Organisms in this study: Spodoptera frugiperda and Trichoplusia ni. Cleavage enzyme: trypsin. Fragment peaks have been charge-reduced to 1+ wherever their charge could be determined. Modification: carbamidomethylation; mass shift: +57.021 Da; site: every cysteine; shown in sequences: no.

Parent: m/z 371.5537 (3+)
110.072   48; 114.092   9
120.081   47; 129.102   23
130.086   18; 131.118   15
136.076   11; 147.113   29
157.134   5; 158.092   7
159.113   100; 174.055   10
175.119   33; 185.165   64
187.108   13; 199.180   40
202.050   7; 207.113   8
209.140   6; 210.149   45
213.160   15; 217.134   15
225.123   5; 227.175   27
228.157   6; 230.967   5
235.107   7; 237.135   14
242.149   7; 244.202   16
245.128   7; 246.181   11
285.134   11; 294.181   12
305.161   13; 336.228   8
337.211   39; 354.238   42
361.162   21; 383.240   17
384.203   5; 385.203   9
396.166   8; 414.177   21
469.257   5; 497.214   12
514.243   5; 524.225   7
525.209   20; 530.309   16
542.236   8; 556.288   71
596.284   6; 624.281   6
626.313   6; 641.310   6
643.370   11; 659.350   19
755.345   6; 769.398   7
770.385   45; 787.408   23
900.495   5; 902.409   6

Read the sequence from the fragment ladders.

From precursor m/z 371.5537 and charge 3+, the neutral mass comes to 1111.639 Da.

y series read C-terminus first; origin at water plus a proton (19.018):
y1 147.113: +128.095 = K
y2 246.181: +99.068 = V
y3 383.240: +137.059 = H
y4 530.309: +147.069 = F
y5 659.350: +129.041 = E
y6 787.408: +128.058 = Q
y7 900.495: +113.087 = L/I
End of the y ladder to MH+: 212.15 = a gap (could be L/I + V, in either order)

So far the sequence reads {212.15}LQEFHVK, with masses in place of the unread parts. I and L are not distinguished.

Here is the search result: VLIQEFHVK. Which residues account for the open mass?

- VL: calculated 212.152, observed 212.15
Peptide mass: 1111.639 Da (calculated).

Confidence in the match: 99%
Matched peaks:
147.113,y1+
246.181,y2+
383.240,y3+
530.309,y4+
659.350,y5+
787.408,y6+
900.495,y7+
213.160,b2+
129.102,y1-H2O+
130.086,y1-NH3+
769.398,y6-H2O+
770.385,y6-NH3+
385.203,y6-H2O++
185.165,a2+
384.203,int. FHV
396.166,int. EFH-H2O
414.177,int. EFH
542.236,int. QEFH
110.072,immonium H
120.081,immonium F